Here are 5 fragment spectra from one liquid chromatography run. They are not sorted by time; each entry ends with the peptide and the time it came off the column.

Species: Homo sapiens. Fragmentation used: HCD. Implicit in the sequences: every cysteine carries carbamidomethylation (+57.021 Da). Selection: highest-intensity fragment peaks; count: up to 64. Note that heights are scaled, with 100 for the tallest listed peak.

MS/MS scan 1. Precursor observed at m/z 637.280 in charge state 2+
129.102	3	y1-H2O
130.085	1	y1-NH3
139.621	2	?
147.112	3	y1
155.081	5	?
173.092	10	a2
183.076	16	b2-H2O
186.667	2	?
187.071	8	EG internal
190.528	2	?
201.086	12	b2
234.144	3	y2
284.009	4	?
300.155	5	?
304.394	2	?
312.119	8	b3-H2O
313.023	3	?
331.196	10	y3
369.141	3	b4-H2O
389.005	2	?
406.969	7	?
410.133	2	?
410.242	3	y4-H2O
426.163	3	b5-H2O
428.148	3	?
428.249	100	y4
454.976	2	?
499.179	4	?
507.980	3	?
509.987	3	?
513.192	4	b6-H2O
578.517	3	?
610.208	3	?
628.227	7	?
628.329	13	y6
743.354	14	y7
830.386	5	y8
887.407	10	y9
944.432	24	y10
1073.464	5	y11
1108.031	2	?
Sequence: EAEGGSDAEPPSK 99%
Recorded at 22.1 min

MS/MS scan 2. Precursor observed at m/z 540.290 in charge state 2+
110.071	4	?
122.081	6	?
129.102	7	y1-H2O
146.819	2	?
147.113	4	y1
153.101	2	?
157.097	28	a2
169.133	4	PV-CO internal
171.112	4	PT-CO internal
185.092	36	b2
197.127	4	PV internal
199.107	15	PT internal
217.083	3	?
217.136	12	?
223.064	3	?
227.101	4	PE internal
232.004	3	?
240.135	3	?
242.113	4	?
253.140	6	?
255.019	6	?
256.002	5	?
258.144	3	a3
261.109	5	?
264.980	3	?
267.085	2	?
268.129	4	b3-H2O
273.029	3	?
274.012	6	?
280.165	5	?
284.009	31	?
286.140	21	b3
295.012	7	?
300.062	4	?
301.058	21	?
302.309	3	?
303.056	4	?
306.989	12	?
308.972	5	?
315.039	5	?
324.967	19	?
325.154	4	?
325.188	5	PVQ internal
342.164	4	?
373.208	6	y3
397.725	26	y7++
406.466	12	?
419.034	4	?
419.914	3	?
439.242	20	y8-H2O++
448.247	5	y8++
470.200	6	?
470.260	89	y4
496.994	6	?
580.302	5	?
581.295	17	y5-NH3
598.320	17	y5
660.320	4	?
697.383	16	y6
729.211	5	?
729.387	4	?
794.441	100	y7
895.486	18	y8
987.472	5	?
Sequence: SPTPVQPPEK 99%
Recorded at 26.8 min

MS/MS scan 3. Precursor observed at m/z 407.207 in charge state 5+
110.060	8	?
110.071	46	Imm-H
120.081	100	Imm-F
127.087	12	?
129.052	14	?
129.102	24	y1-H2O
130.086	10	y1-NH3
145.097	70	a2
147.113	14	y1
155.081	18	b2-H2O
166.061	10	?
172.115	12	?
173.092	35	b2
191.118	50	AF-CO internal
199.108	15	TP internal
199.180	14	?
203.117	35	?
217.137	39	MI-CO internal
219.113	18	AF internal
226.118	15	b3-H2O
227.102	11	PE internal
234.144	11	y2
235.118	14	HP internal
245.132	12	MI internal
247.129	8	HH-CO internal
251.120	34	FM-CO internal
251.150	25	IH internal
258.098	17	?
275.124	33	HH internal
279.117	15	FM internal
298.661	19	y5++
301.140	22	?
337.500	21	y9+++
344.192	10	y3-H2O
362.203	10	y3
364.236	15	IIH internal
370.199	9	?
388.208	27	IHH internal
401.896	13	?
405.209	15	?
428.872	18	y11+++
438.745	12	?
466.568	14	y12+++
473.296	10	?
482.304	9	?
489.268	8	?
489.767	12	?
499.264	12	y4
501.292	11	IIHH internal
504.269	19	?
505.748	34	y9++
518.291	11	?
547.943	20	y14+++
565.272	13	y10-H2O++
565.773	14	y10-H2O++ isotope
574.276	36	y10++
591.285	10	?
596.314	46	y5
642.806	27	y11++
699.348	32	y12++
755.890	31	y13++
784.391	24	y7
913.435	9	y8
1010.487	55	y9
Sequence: ATAFMIIHHPESTPHQSK 99%
Recorded at 36.5 min

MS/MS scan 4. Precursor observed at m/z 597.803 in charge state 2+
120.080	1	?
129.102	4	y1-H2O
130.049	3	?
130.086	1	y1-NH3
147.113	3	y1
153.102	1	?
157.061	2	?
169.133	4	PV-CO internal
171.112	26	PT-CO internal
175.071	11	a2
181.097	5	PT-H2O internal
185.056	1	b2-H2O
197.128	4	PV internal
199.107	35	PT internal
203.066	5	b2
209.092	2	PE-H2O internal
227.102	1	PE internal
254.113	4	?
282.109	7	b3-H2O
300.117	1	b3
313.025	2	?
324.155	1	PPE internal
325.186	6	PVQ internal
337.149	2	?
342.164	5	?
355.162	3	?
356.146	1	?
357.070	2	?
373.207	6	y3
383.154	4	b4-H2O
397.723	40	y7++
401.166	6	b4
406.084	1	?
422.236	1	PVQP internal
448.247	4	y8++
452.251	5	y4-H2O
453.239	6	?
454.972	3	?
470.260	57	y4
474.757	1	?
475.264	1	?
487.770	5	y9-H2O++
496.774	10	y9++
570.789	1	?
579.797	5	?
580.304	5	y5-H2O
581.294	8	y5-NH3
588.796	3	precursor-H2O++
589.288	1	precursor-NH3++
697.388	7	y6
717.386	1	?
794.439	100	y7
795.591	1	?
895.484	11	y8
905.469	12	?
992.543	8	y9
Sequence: DSPTPVQPPEK 99%
Recorded at 29.8 min

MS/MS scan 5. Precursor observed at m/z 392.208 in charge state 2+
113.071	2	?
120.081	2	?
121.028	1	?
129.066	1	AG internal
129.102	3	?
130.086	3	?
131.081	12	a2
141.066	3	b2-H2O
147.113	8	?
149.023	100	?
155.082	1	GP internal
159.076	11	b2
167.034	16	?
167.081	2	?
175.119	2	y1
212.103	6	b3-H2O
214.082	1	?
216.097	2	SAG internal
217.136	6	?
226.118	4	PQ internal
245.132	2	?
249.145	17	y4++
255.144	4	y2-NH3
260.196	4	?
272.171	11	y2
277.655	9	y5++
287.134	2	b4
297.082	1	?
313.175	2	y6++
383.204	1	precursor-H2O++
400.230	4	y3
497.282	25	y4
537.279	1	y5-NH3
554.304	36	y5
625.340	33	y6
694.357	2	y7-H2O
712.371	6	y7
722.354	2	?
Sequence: ASAGPQPR 99%
Recorded at 21.4 min